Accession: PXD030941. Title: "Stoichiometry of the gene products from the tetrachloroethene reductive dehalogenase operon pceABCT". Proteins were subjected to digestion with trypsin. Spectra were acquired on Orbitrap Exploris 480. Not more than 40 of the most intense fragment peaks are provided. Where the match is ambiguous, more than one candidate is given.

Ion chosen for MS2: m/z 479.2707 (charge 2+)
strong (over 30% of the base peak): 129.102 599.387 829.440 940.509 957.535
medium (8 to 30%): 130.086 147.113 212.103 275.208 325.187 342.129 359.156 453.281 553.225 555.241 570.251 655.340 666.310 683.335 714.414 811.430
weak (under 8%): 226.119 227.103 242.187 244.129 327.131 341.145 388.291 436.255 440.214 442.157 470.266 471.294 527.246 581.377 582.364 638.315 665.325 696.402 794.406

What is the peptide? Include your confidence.
1. KDDPNLKK [secure]

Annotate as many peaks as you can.
129.102 y1-H2O, 130.086 y1-NH3, 147.113 y1, 212.103 PN internal, 226.119 b2-H2O, 227.103 b2-NH3, 242.187 LK internal, 244.129 b2, 275.208 y2, 325.187 PNL internal, 327.131 DPN internal, 341.145 b3-H2O, 342.129 b3-NH3, 359.156 b3, 388.291 y3, 440.214 DPNL internal, 442.157 DDPN internal, 453.281 PNLK internal, 470.266 p-H2O²⁺, 553.225 b5-NH3, 570.251 b5, 582.364 y5-NH3, 599.387 y5, 655.340 a6, 665.325 b6-H2O, 666.310 b6-NH3, 683.335 b6, 696.402 y6-H2O, 714.414 y6, 794.406 b7-NH3, 811.430 b7, 829.440 y7, 957.535 p